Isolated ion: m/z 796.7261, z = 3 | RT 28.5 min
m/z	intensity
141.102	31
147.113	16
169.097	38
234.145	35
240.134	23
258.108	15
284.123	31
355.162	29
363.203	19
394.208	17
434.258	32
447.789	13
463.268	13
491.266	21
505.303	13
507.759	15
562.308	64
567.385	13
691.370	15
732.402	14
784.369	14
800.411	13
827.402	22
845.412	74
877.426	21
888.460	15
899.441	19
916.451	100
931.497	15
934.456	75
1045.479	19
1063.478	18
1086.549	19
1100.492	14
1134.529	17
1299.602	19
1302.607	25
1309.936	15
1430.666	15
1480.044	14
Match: AVPPPAQAPADAPAAEGGEEGATVSK (fairly confident)
Precursor mass error: -1.7 ppm; Intensity explained: 68%
Peak labels: y10-H2O+ = 916.451 | y10+ = 934.456 | y6+ = 562.308 | internal PA = 169.097 | y2+ = 234.145 | y4+ = 434.258 | internal PAD = 284.123 | internal PA-CO = 141.102 | internal APAD = 355.162 | y14+ = 1302.607 | internal APA = 240.134 | y9+ = 877.426 | b12+ = 1086.549 | internal PPPA = 363.203 | y11-H2O+ = 1045.479 | y11+ = 1063.478 | internal PPAQ = 394.208 | y12+ = 1134.529 | y1+ = 147.113 | internal ADA = 258.108 | y7+ = 691.370 | b8+ = 732.402 | y5+ = 505.303

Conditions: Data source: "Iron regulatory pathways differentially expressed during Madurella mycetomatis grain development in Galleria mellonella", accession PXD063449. Material from Madurella mycetomatis was analysed. Madurella mycetomatis grain formation was studied in a Galleria mellonella larval infection model by transcriptomics. Recorded for this sample: strain: MM55; material: mycelia; treatment: iron limitation; time: 7 days; medium: iron-deplete yeast nitrogen base with glucose and glutamine, pH 6.5; extract: SDS lysate, FASP tryptic digest. The protein sample was treated with trypsin for digestion. Data were collected with HCD fragmentation on Q Exactive.